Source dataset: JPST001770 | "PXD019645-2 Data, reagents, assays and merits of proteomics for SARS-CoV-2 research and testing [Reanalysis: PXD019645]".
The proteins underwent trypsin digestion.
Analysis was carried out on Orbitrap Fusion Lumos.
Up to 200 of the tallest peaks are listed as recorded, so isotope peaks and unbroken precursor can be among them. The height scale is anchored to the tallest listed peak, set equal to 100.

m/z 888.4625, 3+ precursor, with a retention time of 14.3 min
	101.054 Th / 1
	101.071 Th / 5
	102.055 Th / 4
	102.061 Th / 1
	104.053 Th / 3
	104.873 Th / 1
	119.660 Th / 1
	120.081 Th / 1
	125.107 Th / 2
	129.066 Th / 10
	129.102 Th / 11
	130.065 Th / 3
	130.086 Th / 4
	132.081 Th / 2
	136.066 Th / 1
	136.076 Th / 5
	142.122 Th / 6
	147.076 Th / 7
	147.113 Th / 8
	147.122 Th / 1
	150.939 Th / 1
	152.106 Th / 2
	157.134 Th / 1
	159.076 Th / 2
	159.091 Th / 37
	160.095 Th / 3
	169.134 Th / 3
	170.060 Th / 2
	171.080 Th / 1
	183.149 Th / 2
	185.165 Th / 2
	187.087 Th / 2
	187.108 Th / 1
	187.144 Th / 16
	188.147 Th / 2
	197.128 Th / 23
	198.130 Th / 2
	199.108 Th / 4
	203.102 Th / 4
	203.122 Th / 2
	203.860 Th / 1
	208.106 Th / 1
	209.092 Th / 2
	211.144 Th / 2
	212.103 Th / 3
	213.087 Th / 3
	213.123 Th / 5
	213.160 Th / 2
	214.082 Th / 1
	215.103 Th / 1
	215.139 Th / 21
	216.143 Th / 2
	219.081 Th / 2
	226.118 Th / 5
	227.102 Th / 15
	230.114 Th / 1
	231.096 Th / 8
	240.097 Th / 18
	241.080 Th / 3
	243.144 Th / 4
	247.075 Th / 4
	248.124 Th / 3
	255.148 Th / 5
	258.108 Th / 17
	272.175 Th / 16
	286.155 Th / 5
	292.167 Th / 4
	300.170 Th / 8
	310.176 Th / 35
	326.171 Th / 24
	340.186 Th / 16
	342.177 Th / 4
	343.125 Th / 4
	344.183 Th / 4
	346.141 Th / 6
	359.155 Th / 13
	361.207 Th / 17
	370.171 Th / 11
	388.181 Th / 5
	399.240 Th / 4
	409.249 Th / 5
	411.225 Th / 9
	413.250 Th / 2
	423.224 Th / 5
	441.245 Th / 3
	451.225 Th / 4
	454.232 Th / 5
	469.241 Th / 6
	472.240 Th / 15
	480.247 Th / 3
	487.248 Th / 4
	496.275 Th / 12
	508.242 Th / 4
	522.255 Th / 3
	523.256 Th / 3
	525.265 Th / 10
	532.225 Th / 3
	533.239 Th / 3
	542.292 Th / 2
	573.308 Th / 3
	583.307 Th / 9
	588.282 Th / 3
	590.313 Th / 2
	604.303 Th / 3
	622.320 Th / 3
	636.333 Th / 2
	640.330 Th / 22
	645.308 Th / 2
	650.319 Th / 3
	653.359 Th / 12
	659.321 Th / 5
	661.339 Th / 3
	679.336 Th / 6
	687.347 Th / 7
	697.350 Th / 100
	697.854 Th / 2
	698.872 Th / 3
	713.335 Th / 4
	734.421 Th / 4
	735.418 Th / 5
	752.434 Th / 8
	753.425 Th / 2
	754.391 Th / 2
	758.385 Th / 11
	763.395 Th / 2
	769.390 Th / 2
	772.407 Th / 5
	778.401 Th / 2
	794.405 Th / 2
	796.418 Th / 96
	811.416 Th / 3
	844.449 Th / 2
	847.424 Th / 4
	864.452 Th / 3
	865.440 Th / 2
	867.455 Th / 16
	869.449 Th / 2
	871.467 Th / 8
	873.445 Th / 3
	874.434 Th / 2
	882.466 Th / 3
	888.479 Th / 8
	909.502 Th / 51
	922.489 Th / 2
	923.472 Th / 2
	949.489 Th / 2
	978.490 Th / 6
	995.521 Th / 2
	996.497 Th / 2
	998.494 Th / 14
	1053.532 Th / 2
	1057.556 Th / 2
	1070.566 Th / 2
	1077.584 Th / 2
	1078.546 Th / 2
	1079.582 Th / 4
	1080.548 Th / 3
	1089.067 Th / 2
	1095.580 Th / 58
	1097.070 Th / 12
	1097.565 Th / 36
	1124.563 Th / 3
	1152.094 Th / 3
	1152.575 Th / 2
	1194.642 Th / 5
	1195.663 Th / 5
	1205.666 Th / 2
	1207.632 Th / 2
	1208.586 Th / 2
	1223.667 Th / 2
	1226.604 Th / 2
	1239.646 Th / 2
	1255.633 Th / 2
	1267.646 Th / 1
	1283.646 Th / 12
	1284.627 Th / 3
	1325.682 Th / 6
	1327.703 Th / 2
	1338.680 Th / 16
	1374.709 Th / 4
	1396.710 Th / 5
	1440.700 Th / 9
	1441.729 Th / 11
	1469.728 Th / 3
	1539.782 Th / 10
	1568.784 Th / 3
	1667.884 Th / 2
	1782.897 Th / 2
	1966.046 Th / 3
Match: LTEQPELANKVDMVWIVGGSSVYK
How sure: very strong
Close rivals: none found
PTMs: none; Matched intensity: 67%; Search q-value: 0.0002; Precursor neutral mass: 2662.366 Da; Stretches of unproven order: L1-T2, P5-E6, A8-N9, S21-V22
Ion assignments: 697.350 is y7, 796.418 is y8, 1095.580 is y10, 909.502 is y9, 159.091 is immonium W, 310.176 is y2, 326.171 is b3-18, 197.128 is b2-18, 640.330 is y6, 215.139 is b2, 240.097 is int EQ-18, 258.108 is int EQ, 340.186 is int PEL, 1338.680 is b12, 272.175 is int WI-28, 187.144 is a2, 472.240 is b4, 227.102 is int PE, 359.155 is int TEQ, 496.275 is y4, 653.359 is int PELANK, 129.102 is y1-18, 1441.729 is a13, 525.265 is int PELAN, 1539.782 is y14, 583.307 is y5, 411.225 is int PELA, 300.170 is int WI, 147.113 is y1, 231.096 is int TE, 147.076 is y2-17^2, 1325.682 is y12, 346.141 is int VDM, 679.336 is y7-18, 978.490 is b9-18, 1194.642 is y11, 286.155 is int VW, 101.071 is immonium Q, 1195.663 is a11, 454.232 is b4-18, 136.076 is immonium Y, 226.118 is int QP, 102.055 is immonium E, 344.183 is b3, 203.102 is int TE-28, 292.167 is y2-18, 199.108 is int PE-28, 243.144 is int NK, 130.086 is y1-17, 247.075 is int DM, 399.240 is int VWI, 661.339 is b12-17^2, 1152.094 is y21-17^2, 622.320 is y6-18, 160.095 is immonium W M+1, 1966.046 is y18, 864.452 is b8-18, 104.053 is immonium M, 811.416 is b7, 1568.784 is b14, 213.087 is int TE-18, 1469.728 is b13, 532.225 is int DMVW, 778.401 is y8-18, 216.143 is b2 M+1, 1667.884 is y15, 209.092 is int PE-18, 413.250 is int ANKV, 996.497 is b9, 185.165 is int IV-28, 188.147 is a2 M+1, 219.081 is int DM-28, 213.160 is int IV, 1223.667 is b11, 198.130 is b2-18 M+1, 1078.546 is y10-17, 215.103 is int VD, 230.114 is int EQ-28, 187.108 is int SV